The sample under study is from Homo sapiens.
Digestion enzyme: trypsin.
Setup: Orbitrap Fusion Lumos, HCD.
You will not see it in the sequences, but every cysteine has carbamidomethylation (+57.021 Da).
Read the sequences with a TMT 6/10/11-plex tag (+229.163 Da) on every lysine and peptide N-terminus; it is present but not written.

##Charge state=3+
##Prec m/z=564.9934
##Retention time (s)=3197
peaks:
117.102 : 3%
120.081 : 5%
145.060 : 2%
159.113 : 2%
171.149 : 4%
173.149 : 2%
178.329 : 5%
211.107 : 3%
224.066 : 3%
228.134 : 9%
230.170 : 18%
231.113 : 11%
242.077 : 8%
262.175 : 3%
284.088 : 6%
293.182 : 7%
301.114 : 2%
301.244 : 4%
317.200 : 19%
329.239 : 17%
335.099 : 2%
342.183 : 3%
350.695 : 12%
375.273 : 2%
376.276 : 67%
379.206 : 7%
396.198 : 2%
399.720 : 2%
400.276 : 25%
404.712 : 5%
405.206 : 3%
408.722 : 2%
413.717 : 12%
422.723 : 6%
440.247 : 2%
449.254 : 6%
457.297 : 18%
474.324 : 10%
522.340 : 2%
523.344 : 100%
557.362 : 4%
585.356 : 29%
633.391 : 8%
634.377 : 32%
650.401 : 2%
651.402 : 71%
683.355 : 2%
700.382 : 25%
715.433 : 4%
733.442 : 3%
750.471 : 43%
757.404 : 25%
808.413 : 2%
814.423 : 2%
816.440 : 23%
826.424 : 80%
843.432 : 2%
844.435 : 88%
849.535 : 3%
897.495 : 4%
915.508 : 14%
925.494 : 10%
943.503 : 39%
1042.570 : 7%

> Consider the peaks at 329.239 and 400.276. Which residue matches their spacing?
Taking the difference yields 71.037, in agreement with alanine (A), residue mass 71.037.

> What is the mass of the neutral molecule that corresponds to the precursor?
1691.958 Da, from (m/z − 1.00728) × 3.

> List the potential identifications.
VAGQDGSVVQFK [confident]

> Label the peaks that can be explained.
523.344 → y_2
844.435 → b_7
826.424 → b_7-18
651.402 → y_3
376.276 → y_1
750.471 → y_4
943.503 → b_8
634.377 → y_3-17
585.356 → b_4
400.276 → b_2
700.382 → b_5
757.404 → b_6
816.440 → a_7
230.170 → cleaved tag
457.297 → b_3
329.239 → b_1
915.508 → a_8
925.494 → b_8-18
228.134 → internal VQ
633.391 → y_3-18
1042.570 → b_9
120.081 → F immonium
301.244 → a_1
557.362 → a_4
849.535 → y_5
733.442 → y_4-17
262.175 → y_2^2+
301.114 → internal GQD
683.355 → b_5-17
145.060 → internal GS

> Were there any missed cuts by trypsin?
No, none.

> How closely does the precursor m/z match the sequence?
The error is -1.7 ppm relative to the theoretical m/z of 564.9943.